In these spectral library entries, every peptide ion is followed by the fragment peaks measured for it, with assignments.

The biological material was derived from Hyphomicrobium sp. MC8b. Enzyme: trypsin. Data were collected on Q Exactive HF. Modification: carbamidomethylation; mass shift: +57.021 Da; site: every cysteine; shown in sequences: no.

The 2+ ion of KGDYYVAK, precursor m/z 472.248
(70.066 | 9)
(72.081 | 16) <immonium V>
(84.081 | 100) <immonium K-NH3>
(86.097 | 1)
(101.108 | 1) <a1>
(129.102 | 47) <y1-H2O>
(129.113 | 2)
(130.086 | 20) <y1-NH3>
(136.076 | 22) <immonium Y>
(141.102 | 5)
(147.113 | 22) <y1>
(168.113 | 1) <b2-H2O>
(169.097 | 2) <b2-NH3>
(169.133 | 2)
(200.139 | 3) <y2-H2O>
(201.124 | 1) <y2-NH3>
(218.150 | 15) <y2>
(230.149 | 1)
(279.098 | 3)
(283.138 | 1) <b3-H2O>
(284.124 | 4) <b3-NH3>
(299.139 | 4)
(301.150 | 4) <b3>
(317.219 | 5) <y3>
(327.134 | 4)
(336.119 | 13) <int. GDY>
(390.167 | 1)
(419.192 | 5)
(442.160 | 2) <int. DYY>
(447.189 | 4) <b4-NH3>
(464.213 | 2) <b4>
(480.284 | 1) <y4>
(499.181 | 4) <int. GDYY>
(582.253 | 1)
(599.277 | 4)
(610.249 | 4) <b5-NH3>
(627.277 | 5) <b5>
(643.346 | 1) <y5>
(698.349 | 3)
(815.396 | 5) <y7>
Confidence: 99%

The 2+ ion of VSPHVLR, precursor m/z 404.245
(69.070 | 9)
(70.066 | 88) <immonium P>
(72.081 | 71) <immonium V>
(84.045 | 9)
(84.081 | 56)
(86.097 | 100) <immonium L/I>
(104.053 | 15)
(108.248 | 9)
(110.071 | 46) <immonium H>
(112.087 | 10) <immonium R-NH3>
(120.081 | 15)
(129.102 | 53)
(136.076 | 10)
(147.113 | 15)
(158.092 | 11) <y1-NH3>
(159.112 | 17) <a2>
(166.062 | 10)
(169.133 | 63)
(175.119 | 75) <y1>
(187.107 | 13) <b2>
(217.136 | 19)
(230.129 | 12)
(235.118 | 30) <int. PH>
(237.135 | 11) <int. HV>
(262.668 | 84) <y4^2>
(305.137 | 16)
(311.194 | 37) <y5^2>
(333.187 | 30)
(387.270 | 55) <y3>
(524.329 | 45) <y4>
(563.235 | 17)
(621.383 | 18) <y5>
Confidence: 85%

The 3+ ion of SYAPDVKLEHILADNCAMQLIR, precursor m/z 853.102
(178.087 | 5)
(185.092 | 4) <int. PD-CO>
(213.087 | 18) <int. PD>
(223.108 | 100) <a2>
(251.103 | 49) <b2>
(284.124 | 5) <int. APD>
(288.202 | 4) <y2>
(299.139 | 6)
(312.155 | 10) <int. PDV>
(322.140 | 9) <b3>
(380.194 | 6) <int. LEH>
(401.286 | 5) <y3>
(410.221 | 9)
(445.740 | 5)
(452.766 | 5)
(466.762 | 6)
(529.345 | 6) <y4>
(570.789 | 6) <b10^2>
(660.386 | 9) <y5>
(682.381 | 5) <int. PDVKLE>
(731.421 | 11) <y6>
(791.439 | 7)
(819.436 | 14)
(890.477 | 6)
(891.453 | 12) <y7>
(932.522 | 12)
(1003.528 | 8)
(1005.497 | 29) <y8>
(1045.590 | 4)
(1116.642 | 5)
(1118.583 | 4) <y19^2>
(1120.522 | 24) <y9>
(1140.572 | 5) <b10>
(1191.562 | 36) <y10>
(1286.664 | 7)
(1287.648 | 9)
(1304.647 | 39) <y11>
(1417.720 | 12) <y12>
(1554.786 | 10) <y13>
(1683.830 | 5) <y14>
Confidence: 99%

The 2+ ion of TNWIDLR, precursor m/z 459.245
(70.066 | 4)
(72.081 | 5)
(74.061 | 32) <a1>
(84.045 | 5)
(86.097 | 20) <immonium L/I>
(87.056 | 2) <immonium N>
(112.087 | 2) <immonium R-NH3>
(113.035 | 5)
(115.087 | 2)
(120.081 | 11)
(129.066 | 18)
(129.102 | 4)
(130.065 | 7)
(132.081 | 2)
(136.075 | 2)
(156.114 | 2)
(158.092 | 5) <y1-NH3>
(159.091 | 24) <immonium W>
(170.060 | 6)
(171.076 | 8)
(172.071 | 2)
(175.119 | 20) <y1>
(181.061 | 6)
(188.103 | 4) <a2>
(198.087 | 2) <b2-H2O>
(199.071 | 6) <b2-NH3>
(201.124 | 5) <int. ID-CO>
(212.498 | 4)
(216.098 | 17) <b2>
(229.118 | 4) <int. ID>
(255.150 | 2)
(271.176 | 7) <y2-NH3>
(273.137 | 2)
(288.202 | 100) <y2>
(367.140 | 2)
(385.151 | 2) <b3-NH3>
(386.201 | 2) <y3-NH3>
(403.230 | 20) <y3>
(516.313 | 12) <y4>
(702.395 | 18) <y5>
Confidence: 99%